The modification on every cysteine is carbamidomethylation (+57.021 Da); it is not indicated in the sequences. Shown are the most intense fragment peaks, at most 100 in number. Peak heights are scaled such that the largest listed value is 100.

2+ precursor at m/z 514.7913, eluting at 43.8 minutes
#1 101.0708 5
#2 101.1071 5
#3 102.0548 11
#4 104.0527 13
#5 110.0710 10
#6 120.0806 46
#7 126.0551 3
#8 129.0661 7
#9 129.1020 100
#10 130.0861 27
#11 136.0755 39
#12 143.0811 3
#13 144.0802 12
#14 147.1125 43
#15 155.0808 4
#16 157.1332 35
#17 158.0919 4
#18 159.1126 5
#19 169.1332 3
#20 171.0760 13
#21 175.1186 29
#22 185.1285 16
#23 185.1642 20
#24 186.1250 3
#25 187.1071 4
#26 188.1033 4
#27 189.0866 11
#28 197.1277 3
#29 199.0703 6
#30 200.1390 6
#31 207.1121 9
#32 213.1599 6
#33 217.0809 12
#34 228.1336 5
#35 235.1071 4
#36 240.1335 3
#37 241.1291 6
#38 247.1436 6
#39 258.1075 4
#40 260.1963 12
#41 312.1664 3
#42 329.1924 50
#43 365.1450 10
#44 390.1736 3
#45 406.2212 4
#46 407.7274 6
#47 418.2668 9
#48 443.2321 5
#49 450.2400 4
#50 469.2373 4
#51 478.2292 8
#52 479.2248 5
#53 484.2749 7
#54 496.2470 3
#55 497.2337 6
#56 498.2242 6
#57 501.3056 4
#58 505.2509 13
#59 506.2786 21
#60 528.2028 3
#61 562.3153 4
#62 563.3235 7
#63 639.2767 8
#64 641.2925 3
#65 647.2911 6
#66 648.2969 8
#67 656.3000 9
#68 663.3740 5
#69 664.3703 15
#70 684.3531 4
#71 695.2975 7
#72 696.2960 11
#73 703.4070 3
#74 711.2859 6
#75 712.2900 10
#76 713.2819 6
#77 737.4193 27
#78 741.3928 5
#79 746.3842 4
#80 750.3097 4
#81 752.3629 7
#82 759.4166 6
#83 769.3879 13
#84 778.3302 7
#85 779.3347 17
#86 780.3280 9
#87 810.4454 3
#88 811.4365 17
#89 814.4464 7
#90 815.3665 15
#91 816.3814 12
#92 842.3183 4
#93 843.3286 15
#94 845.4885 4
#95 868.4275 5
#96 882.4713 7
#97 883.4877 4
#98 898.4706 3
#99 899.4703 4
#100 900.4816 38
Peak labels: 147.1125 is y1 | 260.1963 is y2 | 737.4193 is y6 | 900.4816 is y7 | 656.3000 is b5 | 769.3879 is b6 | 882.4713 is b7 | 129.1020 is y1-H2O | 130.0861 is y1-NH3 | 639.2767 is b5-NH3 | 752.3629 is b6-NH3 | 101.1071 is a1 | 741.3928 is a6 | 506.2786 is p-NH3++ | 365.1450 is int. YSN | 478.2292 is int. SNYL | 136.0755 is Imm-Y
Ranking:
#1 KYSNYLIK, high
PTMs: none
Formula: C49H77N11O13
Precursor mass error: -2.1 ppm

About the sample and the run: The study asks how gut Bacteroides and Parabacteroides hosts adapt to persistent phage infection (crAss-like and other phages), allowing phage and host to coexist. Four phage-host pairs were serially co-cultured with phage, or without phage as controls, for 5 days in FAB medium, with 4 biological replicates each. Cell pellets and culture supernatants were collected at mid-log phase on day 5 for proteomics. Proteins were subjected to digestion with trypsin. Setup: Orbitrap Exploris 480, HCD.